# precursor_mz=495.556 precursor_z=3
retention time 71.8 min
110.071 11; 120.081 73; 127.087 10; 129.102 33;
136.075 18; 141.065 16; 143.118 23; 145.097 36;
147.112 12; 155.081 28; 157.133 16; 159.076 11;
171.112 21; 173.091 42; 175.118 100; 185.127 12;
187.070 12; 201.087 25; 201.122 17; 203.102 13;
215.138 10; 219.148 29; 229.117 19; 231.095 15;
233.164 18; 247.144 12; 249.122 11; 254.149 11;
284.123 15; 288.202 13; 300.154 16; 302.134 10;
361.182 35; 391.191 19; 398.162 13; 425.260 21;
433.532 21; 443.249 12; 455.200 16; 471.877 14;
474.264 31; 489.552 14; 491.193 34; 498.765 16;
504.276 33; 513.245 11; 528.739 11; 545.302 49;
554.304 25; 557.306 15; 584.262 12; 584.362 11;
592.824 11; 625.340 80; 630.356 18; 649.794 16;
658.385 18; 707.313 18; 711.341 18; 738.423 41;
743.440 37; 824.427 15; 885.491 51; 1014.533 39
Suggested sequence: ADLESQLADITDR, carrying a calcium ion in place of two protons (+37.947 Da) at an undetermined site - fairly high
Neutral mass: 1483.646 Da
Ions assigned: 175.118 = y1; 391.191 = y3; 504.276 = y4; 649.794 = y11++; 433.532 = y11+++; 707.313 = y12++; 471.877 = y12+++; 187.070 = b2; 300.154 = b3; 159.076 = a2; 489.552 = parent-H2O+++

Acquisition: Origin (species): Nasonia vitripennis. Digest: trypsin. Instrument: Q Exactive HF.